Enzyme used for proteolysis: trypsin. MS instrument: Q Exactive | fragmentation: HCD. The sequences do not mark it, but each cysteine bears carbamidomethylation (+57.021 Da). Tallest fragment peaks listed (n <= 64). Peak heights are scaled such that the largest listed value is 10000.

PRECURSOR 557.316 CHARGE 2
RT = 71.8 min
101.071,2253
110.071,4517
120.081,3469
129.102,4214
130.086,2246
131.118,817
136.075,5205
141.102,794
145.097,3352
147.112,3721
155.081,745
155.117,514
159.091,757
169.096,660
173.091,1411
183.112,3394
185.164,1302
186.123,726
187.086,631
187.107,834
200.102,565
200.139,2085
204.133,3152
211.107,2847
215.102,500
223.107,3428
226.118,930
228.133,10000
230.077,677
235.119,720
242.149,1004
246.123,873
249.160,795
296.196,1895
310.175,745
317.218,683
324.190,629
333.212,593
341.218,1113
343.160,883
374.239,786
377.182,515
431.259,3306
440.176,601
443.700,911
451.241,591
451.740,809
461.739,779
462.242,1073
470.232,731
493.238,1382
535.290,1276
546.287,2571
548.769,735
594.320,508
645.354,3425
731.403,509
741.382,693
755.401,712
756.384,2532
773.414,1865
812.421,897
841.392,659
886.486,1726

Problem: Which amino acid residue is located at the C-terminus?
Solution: The residue is lysine (K).

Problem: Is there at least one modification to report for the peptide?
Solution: No, nothing to report.

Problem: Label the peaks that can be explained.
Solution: 147.11 -> y1 +K; 204.13 -> y2 +G; 317.22 -> y3 +L; 374.24 -> y4 +G; 431.26 -> y5 +G; 546.29 -> y6 +D; 645.35 -> y7 +V; 773.41 -> y8 +Q; 228.13 -> b2 +LN; 341.22 -> b3 +I; 129.10 -> y1-H2O; 130.09 -> y1-NH3; 186.12 -> y2-H2O; 187.11 -> y2-NH3; 755.40 -> y8-H2O; 756.38 -> y8-NH3; 211.11 -> b2-NH3; 324.19 -> b3-NH3; 200.14 -> a2; 215.10 -> VD internal; 230.08 -> DGG internal; 242.15 -> IQ internal; 343.16 -> QVD internal; 101.07 -> imm(Q)

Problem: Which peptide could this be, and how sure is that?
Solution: LNIQVDGGLGK (99%)